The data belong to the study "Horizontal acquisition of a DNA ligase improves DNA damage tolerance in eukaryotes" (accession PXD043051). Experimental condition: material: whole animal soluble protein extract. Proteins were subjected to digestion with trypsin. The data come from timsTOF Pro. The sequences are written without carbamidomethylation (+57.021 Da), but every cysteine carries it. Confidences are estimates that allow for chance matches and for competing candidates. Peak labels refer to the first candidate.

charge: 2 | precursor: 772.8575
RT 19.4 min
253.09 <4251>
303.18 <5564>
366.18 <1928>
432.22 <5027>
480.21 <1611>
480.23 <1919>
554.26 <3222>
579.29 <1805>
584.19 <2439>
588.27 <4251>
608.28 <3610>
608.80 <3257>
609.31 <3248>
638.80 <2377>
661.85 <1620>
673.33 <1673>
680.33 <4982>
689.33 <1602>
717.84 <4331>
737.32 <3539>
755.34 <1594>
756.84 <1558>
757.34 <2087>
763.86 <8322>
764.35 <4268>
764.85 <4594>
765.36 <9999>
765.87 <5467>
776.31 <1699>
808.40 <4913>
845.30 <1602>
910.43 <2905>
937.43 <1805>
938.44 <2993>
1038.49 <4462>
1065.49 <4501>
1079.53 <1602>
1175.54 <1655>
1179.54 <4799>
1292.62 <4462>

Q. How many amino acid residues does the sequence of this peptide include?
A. Length: 12 residues.

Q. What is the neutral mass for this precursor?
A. Take the m/z, subtract 1.00728, multiply what remains by 2, and you get 1543.700 Da.

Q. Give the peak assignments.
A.
* 303.18 = y2
* 432.22 = y3
* 579.29 = y4
* 680.33 = y5
* 808.40 = y6
* 937.43 = y7
* 1065.49 = y8
* 1179.54 = y9
* 1292.62 = y10
* 253.09 = b2
* 366.18 = b3
* 480.21 = b4
* 608.28 = b5
* 737.32 = b6
* 763.86 = parent-H2O++
* 764.35 = parent-NH3++
* 764.85 = parent-NH3++ isotope

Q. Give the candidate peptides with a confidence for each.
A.
1. HDLNQEQTFEQR (near certain)

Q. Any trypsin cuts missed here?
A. No missed cleavages.